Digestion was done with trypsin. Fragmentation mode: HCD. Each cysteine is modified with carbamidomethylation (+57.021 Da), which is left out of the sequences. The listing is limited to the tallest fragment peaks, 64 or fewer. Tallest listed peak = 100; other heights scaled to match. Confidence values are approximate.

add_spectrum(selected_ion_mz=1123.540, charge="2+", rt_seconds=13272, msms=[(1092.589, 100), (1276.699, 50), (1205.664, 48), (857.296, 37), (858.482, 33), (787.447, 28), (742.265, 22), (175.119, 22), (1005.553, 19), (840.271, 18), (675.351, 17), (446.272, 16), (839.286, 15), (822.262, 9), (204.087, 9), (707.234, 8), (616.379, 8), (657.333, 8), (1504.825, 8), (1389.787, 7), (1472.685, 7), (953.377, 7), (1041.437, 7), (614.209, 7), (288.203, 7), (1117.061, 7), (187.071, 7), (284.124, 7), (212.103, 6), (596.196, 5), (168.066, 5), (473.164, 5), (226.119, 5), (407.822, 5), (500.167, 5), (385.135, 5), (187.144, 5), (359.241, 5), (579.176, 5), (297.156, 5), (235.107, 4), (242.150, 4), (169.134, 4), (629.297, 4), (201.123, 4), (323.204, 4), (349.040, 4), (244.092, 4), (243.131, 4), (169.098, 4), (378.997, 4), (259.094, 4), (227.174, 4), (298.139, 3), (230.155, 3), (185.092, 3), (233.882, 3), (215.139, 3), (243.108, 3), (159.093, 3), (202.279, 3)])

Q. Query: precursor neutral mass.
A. 2245.065 Da; that is (m/z − 1.00728) times 2.

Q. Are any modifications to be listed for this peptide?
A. Yes. Present: cyclisation to pyroglutamate on the N-terminus.

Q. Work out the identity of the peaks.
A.
m/z 175.119: y1
m/z 288.203: y2
m/z 359.241: y3
m/z 446.272: y4
m/z 616.379: y6
m/z 787.447: y8
m/z 858.482: y9
m/z 1005.553: y10
m/z 1092.589: y11
m/z 1205.664: y12
m/z 1276.699: y13
m/z 1389.787: y14
m/z 1504.825: y15
m/z 385.135: b4
m/z 500.167: b5
m/z 614.209: b6
m/z 742.265: b7
m/z 857.296: b8
m/z 596.196: b6-H2O
m/z 839.286: b8-H2O
m/z 840.271: b8-NH3
m/z 187.071: GE internal
m/z 201.123: IS internal
m/z 235.107: SF internal
m/z 243.108: NQ internal
m/z 244.092: QD internal
m/z 473.164: DNQD internal

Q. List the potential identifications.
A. [-17.0265]-QSGEDNQDLAISFAGNGLSALR
Reliability: confident, 99%